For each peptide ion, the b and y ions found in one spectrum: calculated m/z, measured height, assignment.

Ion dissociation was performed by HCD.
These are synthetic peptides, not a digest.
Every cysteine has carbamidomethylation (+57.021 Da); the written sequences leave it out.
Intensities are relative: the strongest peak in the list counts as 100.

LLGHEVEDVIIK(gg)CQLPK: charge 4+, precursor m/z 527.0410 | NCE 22
- 147.113, 7 y1
- 227.175, 22 b2
- 244.166, 29 y2
- 325.187, 3 b6^2
- 357.250, 4 y3
- 389.708, 5 b7^2
- 444.242, 11 y6^2
- 447.222, 10 b8^2
- 485.308, 3 y4
- 487.608, 7 b12^3
- 496.756, 16 b9^2
- 500.784, 28 y7^2
- 553.298, 8 b10^2
- 557.326, 20 y8^2
- 606.860, 5 y9^2
- 607.989, 6 y14^3
- 626.996, 100 y15^3
- 645.339, 20 y5
- 649.367, 4 b6
- 664.374, 20 y10^2
- 664.691, 71 y16^3
- 728.895, 6 y11^2
- 778.409, 4 b7
- 874.954, 13 b14^2
- 887.477, 16 y6
- 893.436, 10 b8
- 992.505, 18 b9
- 1000.561, 11 y7
- 1105.589, 4 b10

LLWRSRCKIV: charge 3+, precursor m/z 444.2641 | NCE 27
- 118.086, 20 y1
- 227.175, 4 b2
- 231.170, 4 y2
- 406.748, 2 b6^2
- 486.763, 2 b7^2
- 550.811, 100 b8^2
- 552.808, 54 y8^2
- 607.353, 39 b9^2
- 609.350, 64 y9^2
- 762.429, 1 y6

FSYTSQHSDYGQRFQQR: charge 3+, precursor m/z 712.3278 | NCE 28
- 175.119, 5 y1
- 235.108, 24 b2
- 398.171, 3 b3
- 460.246, 3 y7^2
- 499.219, 7 b4
- 541.778, 100 y8^2
- 578.305, 1 y4
- 599.292, 6 y9^2
- 642.808, 35 y10^2
- 711.337, 71 y11^2
- 714.309, 1 b6
- 775.366, 29 y12^2
- 818.882, 91 y13^2
- 851.368, 5 b7
- 869.406, 84 y14^2
- 950.938, 55 y15^2
- 980.932, 1 b16^2
- 994.454, 34 y16^2
- 1053.427, 17 b9
- 1082.549, 5 y8

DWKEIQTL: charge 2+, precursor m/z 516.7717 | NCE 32
- 132.102, 70 y1
- 233.150, 100 y2
- 302.114, 36 b2
- 336.671, 4 b5^2
- 361.208, 5 y3
- 400.701, 6 b6^2
- 430.208, 14 b3
- 559.251, 70 b4
- 672.335, 48 b5
- 731.430, 35 y6
- 800.394, 23 b6
- 901.441, 10 b7

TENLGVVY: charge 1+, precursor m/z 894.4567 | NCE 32
- 182.081, 4 y1
- 231.098, 56 b2
- 281.150, 14 y2
- 345.140, 100 b3
- 437.239, 3 y4
- 458.225, 21 b4
- 515.246, 35 b5
- 614.314, 35 b6
- 713.383, 5 b7